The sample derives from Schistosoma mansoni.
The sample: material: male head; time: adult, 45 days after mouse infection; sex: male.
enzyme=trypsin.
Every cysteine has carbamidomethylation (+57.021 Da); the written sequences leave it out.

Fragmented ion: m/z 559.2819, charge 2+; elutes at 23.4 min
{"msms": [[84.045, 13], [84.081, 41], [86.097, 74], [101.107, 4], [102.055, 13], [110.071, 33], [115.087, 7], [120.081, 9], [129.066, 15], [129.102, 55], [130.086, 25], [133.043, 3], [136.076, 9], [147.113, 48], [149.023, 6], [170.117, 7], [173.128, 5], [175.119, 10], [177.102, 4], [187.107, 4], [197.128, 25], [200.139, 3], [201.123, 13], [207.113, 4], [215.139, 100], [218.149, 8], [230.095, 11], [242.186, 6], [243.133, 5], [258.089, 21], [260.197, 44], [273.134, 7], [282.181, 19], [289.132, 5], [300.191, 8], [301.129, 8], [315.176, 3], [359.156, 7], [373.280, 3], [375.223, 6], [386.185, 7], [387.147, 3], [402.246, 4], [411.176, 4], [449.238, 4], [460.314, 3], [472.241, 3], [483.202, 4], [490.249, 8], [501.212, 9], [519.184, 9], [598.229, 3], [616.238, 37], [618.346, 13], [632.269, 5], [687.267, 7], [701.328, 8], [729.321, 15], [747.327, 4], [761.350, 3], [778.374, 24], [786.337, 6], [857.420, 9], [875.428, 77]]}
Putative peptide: EIPCKDDLK
How sure: 0.99
Close rivals: none
Modified residues: only the fixed ones
Chemical formula: C47H80N12O17S
Calculated monoisotopic mass: 1116.5485 Da
Precursor mass error: +0.7 ppm
Explained intensity: 73%
Bonds covered: 7 of 8
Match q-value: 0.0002
Neutral mass: 1116.549 Da
Explained peaks:
84.05  immonium E-H2O
84.08  immonium K-NH3
86.10  immonium L/I
101.11  immonium K
102.06  a_1
129.10  y_1-H2O
130.09  y_1-NH3
133.04  immonium C(cam)
147.11  y_1
215.14  a_2
230.10  int(PC-CO)
242.19  y_2-H2O
243.13  b_2
258.09  int(PC)
260.20  y_2
289.13  int(CK)
359.16  int(KDD)
375.22  y_3
386.19  int(PCK)
472.24  y_4-H2O
490.25  y_4
501.21  int(PCKD)
519.18  int(CKDD)
616.24  int(PCKDD)
618.35  y_5
729.32  int(PCKDDL)
761.35  y_6-NH3
778.37  y_6
857.42  y_7-H2O
875.43  y_7